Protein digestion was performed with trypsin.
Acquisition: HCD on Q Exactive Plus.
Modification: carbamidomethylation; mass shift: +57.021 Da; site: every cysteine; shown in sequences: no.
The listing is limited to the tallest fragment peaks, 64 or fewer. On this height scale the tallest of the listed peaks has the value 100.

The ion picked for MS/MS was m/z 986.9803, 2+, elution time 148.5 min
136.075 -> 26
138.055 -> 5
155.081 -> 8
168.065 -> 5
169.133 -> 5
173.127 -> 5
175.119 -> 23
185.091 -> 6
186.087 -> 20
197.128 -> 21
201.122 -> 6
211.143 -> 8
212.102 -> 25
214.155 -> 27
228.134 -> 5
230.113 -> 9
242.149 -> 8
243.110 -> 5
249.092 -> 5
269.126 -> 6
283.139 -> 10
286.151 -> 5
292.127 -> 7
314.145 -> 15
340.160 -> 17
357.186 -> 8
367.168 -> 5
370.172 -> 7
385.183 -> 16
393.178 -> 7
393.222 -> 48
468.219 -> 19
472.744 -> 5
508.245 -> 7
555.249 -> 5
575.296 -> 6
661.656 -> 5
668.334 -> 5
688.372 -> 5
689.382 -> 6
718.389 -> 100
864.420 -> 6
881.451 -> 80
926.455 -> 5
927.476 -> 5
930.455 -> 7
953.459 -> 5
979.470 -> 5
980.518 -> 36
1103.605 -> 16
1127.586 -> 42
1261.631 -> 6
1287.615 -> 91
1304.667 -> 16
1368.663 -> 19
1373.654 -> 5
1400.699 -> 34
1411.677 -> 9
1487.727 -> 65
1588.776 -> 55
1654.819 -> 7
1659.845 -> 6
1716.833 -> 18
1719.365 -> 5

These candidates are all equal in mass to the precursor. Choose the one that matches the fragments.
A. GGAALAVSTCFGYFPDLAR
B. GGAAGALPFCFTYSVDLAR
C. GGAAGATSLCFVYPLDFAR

C
Match counts for b and y ions: 5 for A, 7 for B and 15 for C.

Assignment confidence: 99%
Explained peaks:
- y1, 175.119
- y3, 393.222
- y4, 508.245
- y6, 718.389
- y7, 881.451
- y8, 980.518
- y9, 1127.586
- y10, 1287.615
- y11, 1400.699
- y12, 1487.727
- y13, 1588.776
- y15, 1716.833
- b3, 186.087
- b5, 314.145
- b6, 385.183
- y7-NH3, 864.420
- b6-H2O, 367.168
- b7-H2O, 468.219
- b8-H2O, 555.249
- b9-H2O, 668.334
- a5, 286.151
- a6, 357.186
- internal SL-CO, 173.127
- internal SL, 201.122
- internal PL, 211.143
- internal GAT-H2O, 212.102
- internal GAT, 230.113
- imm(Y), 136.075